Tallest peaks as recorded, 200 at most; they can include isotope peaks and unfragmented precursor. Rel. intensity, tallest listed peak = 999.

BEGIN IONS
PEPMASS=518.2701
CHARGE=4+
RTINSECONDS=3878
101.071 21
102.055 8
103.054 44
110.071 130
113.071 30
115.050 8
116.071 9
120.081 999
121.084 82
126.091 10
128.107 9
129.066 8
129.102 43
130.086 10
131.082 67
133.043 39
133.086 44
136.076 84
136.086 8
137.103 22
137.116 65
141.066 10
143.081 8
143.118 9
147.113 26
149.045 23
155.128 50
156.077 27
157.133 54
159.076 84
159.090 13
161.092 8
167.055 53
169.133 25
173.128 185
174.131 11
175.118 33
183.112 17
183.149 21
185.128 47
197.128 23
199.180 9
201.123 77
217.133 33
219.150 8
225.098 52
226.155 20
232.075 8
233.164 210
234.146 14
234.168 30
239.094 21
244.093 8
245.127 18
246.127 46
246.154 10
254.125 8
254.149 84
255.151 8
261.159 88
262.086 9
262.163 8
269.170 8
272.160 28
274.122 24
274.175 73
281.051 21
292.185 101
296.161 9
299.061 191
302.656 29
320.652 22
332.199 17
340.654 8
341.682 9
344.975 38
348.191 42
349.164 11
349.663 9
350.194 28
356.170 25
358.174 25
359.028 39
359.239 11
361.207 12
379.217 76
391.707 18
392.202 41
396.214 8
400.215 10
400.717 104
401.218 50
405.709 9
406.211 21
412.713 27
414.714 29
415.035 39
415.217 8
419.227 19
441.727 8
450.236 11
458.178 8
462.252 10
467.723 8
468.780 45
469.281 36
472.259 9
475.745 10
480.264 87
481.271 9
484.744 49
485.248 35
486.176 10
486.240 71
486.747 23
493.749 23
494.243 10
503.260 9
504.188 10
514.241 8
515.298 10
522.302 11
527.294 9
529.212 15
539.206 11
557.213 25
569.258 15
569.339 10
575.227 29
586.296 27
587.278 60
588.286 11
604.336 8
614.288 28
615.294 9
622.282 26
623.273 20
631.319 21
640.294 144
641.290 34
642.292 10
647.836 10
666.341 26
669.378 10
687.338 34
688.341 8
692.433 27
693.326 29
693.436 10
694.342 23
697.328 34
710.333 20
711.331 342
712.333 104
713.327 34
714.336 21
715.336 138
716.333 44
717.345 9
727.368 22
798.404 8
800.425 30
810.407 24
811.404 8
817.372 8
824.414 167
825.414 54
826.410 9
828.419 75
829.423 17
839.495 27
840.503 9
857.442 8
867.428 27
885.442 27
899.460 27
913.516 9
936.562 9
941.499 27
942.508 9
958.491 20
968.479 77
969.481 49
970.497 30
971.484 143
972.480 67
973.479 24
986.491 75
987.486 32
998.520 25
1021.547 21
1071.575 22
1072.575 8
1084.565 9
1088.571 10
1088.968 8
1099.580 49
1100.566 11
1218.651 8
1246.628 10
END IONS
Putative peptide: TGFR[+10.0083]DQLASIFLAC[+57.0215]TSHK[+8.0142] (prob. 99%)
Molecular formula: C78[13C]12H142N20[15N]6O27S; Monoisotopic mass: 2069.0483 Da; Error: +1.4 ppm; Explained intensity: 68%; Bonds covered: 15 of 17; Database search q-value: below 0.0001; Species: Homo sapiens; Neutral mass: 2069.051 Da; Residues whose order the peaks leave open: T1-G2, F3-R4
Peak assignments: 101.071 is imm Q | 110.071 is imm H | 120.081 is imm F | 121.084 is imm F M+1 | 131.082 is a2+ | 133.043 is imm C(cam) | 137.116 is y1-H2O+ | 141.066 is b2-H2O+ | 155.128 is y1+ | 157.133 is internal LA-CO | 159.076 is b2+ | 173.128 is internal SI-CO | 174.131 is internal SI-CO M+1 | 183.112 is internal SI-H2O | 185.128 is internal LA | 201.123 is internal SI | 225.098 is internal SH | 232.075 is internal AC[+57.0215] | 233.164 is internal IF-CO | 234.168 is internal IF-CO M+1 | 244.093 is internal DQ | 254.149 is internal LAS-H2O | 255.151 is internal LAS-H2O M+1 | 261.159 is internal IF | 262.086 is internal C[+57.0215]T | 262.163 is internal IF M+1 | 272.160 is internal LAS | 274.175 is y2-H2O+ | 292.185 is y2+ | 320.652 is y5++ | 348.191 is internal SIF | 349.164 is b6-H2O++ | 349.663 is b6-H2O++ M+1 | 356.170 is y6++ | 358.174 is b6++ | 361.207 is y3-H2O+ | 379.217 is y3+ | 400.215 is internal QLAS | 405.709 is b7-H2O++ | 412.713 is y7++ | 414.714 is b7++ | 415.217 is b7++ M+1 | 419.227 is internal ASIF | 441.727 is b8-NH3++ | 450.236 is b8++ | 462.252 is y4-H2O+ | 472.259 is b4+ | 480.264 is y4+ | 481.271 is y4+ M+1 | 484.744 is b9-H2O++ | 485.248 is b9-H2O++ M+1 | 486.176 is internal C[+57.0215]TSH | 486.240 is y8++ | 493.749 is b9++ | 586.296 is y10++ | 587.278 is b5+ | 588.286 is b5+ M+1 | 622.282 is y5-H2O+ | 623.273 is y5-NH3+ | 640.294 is y5+ | 693.326 is y6-H2O+ | 697.328 is b6-H2O+ | 711.331 is y6+ | 712.333 is y6+ M+1 | 715.336 is b6+ | 716.333 is b6+ M+1 | 800.425 is a7+ | 810.407 is b7-H2O+ | 811.404 is b7-H2O+ M+1 | 824.414 is y7+ | 825.414 is y7+ M+1 | 826.410 is y7+ M+2 | 828.419 is b7+ | 829.423 is b7+ M+1 | 899.460 is b8+ | 958.491 is a9+ | 968.479 is b9-H2O+ | 969.481 is b9-H2O+ M+1 | 971.484 is y8+ | 972.480 is y8+ M+1 | 973.479 is y8+ M+2 | 986.491 is b9+ | 987.486 is b9+ M+1 | 1071.575 is a10+ | 1072.575 is a10+ M+1 | 1084.565 is y9+ | 1099.580 is b10+ | 1218.651 is a11+ | 1246.628 is b11+

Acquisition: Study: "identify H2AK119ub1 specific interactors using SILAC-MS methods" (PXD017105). The analysed material came from Homo sapiens. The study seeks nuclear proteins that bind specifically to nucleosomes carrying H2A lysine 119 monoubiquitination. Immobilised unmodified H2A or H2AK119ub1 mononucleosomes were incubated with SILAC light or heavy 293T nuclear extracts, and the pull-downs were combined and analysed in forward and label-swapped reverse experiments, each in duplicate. Sample details: strain: HEK293T; material: nuclear extract pull-down; extract: mononucleosome pull-down, in-gel digest; bait: H2AK119ub1 mononucleosome and unmodified H2A mononucleosome mixed. Digestion enzyme: trypsin. Acquisition details: instrument Q Exactive, fragmentation HCD.